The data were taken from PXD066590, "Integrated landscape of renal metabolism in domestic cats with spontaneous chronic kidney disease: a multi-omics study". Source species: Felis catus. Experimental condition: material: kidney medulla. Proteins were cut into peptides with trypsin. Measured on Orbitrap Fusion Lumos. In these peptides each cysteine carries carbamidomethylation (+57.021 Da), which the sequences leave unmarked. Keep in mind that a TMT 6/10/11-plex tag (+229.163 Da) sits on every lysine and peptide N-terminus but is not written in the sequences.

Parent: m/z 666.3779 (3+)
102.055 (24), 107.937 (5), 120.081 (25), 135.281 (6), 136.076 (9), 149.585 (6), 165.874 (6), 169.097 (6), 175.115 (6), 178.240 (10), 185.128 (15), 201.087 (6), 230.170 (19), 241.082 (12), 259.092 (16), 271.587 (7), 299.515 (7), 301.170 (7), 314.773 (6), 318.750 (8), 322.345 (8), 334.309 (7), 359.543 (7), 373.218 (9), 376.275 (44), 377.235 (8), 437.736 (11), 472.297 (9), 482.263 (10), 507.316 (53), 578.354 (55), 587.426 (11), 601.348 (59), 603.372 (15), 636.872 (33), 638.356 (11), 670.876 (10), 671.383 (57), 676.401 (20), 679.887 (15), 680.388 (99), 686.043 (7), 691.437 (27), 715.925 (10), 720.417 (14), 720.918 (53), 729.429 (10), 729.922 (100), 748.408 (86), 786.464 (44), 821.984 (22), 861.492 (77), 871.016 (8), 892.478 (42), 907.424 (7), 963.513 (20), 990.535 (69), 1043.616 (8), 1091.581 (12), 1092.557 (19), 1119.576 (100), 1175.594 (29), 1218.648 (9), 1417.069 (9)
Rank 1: FWLSEAETLLAMK
Assignment confidence: 0.99
Alternatives: none
Chemical formula: C88[13C]8H151N17[15N]2O24S
Calculated mass: 1996.1109 Da
Matched intensity: 25%
Residues whose order the peaks leave open: W2-L3, S4-E5, T8-L9
Marked peaks:
  376.28 y1
  507.32 y2
  578.35 y3
  691.44 y4
  377.24 b1
  676.40 b3
  892.48 b5
  963.51 b6
  1092.56 b7
  1175.59 b8-H2O
  102.06 immonium E
  120.08 immonium F
  230.17 intact tag